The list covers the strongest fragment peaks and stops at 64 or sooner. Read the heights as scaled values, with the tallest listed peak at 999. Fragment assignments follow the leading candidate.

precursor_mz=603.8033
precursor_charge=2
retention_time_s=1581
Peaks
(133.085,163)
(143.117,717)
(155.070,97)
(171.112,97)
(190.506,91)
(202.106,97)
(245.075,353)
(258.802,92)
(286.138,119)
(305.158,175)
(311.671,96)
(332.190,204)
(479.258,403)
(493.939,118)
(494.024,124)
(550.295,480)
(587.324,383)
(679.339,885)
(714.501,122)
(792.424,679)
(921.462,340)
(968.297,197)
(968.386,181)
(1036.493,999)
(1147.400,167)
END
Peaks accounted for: a2 = 143.117, b2 = 171.112, internal DE = 245.075, b3 = 286.138, y3 = 332.190, y4 = 479.258, y5 = 550.295, y6 = 679.339, y7 = 792.424, y8 = 921.462, y9 = 1036.493
Top hit: GIDELEAFGQK, 99%
Molecular formula: C53H83N13O19
Precursor error: -0.6 ppm
Explained intensity: 72%
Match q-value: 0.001
Protein: Arsenical pump-driving ATPase (SS50377_15431, V6LK67)
Location: 294-304
Measured neutral mass: 1205.592 Da

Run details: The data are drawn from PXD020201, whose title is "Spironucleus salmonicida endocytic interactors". The sample was obtained from Spironucleus salmonicida. Experimental condition: extract: native anti-HA co-immunoprecipitation eluate. The protease here was trypsin. Note that the instrument was Orbitrap Fusion Lumos.